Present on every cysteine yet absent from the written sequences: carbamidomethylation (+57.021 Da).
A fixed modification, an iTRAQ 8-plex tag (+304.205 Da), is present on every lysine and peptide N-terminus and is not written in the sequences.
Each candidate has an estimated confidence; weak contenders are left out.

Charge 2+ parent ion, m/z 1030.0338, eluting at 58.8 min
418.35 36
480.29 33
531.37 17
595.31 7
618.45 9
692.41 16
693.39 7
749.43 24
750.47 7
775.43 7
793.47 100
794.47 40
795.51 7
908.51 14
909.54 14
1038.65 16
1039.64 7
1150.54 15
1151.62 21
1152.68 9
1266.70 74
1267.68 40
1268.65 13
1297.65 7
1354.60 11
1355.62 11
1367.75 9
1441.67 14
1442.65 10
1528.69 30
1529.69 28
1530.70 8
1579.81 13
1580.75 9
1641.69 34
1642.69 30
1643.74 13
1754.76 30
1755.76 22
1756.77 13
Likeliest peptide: LLSSGFEIDTPDTFGR
P(correct): 99%
Modifications: only the fixed ones; Formula: C85[13C]7H143N22[15N]O30; Calculated mass: 2058.0576 Da; Explained intensity: 82%; Backbone bonds with an ion: 12 of 15; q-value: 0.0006; Precursor neutral mass: 2058.053 Da; Order taken from the database: T13-R16
Marked peaks: 793.47 -> y7 | 1266.70 -> b9 | 1267.68 -> b9 isotope | 794.47 -> y7 isotope | 418.35 -> b1 | 1641.69 -> y15 | 480.29 -> y4 | 1642.69 -> y15 isotope | 1528.69 -> y14 | 1529.69 -> y14 isotope | 1151.62 -> b8 | 531.37 -> b2 | 692.41 -> y6 | 1038.65 -> b7 | 1150.54 -> y10 | 1441.67 -> y13 | 909.54 -> b6 | 908.51 -> y8 | 1579.81 -> b12 | 1354.60 -> y12 | 1442.65 -> y13 isotope | 618.45 -> b3 | 1152.68 -> b8 isotope | 1367.75 -> b10 | 1580.75 -> b12 isotope | 1039.64 -> b7 isotope | 595.31 -> y5 | 1297.65 -> y11 | 693.39 -> y6 isotope | 775.43 -> y7-H2O

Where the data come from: organism=Rattus rattus. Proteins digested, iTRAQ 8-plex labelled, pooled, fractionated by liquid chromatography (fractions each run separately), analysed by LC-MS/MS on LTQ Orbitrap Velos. Recorded for this sample: material: INS-1E insulinoma cells; strain: INS-1E. The protein sample was treated with trypsin for digestion. MS instrument: LTQ Orbitrap Velos | fragmentation: CID. Expect fragment mass errors of up to 0.5 m/z.